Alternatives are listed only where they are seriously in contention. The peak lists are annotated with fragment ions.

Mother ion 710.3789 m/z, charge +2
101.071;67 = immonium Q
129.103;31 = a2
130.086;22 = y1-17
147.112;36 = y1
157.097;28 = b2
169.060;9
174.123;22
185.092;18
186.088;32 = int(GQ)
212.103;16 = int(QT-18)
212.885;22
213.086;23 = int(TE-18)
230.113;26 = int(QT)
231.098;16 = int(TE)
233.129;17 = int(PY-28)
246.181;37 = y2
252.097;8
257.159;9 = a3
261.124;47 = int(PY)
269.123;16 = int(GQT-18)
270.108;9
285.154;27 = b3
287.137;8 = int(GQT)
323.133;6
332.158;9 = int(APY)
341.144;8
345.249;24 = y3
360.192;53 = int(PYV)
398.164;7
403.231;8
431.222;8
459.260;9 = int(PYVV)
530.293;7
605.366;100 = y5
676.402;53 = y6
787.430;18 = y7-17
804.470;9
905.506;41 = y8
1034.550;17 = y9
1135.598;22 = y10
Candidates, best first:
* VGQTETQAPYVVK [99%]
PTMs: none
Calculated monoisotopic mass: 1418.7405 Da
Matched intensity: 85%
Bond coverage: 9 of 12
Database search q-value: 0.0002
From protein: Methanol dehydrogenase (Cytochrome) large subunit apoprotein (SAMN04488557_2193, A0A1I7NHC5)
Position in protein: 186-198
Measured neutral mass: 1418.743 Da

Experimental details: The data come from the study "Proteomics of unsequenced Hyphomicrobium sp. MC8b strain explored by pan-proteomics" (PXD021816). This sample is of Hyphomicrobium sp. MC8b origin. Cell pellets lysed in LDS buffer with bead beating; short SDS-PAGE, single gel band in-gel trypsin digestion; nanoLC C18 90-min gradient on Q Exactive HF, Top20 data-dependent HCD, label-free quantification. The peptides come from proteins digested with trypsin. Spectra from Q Exactive HF.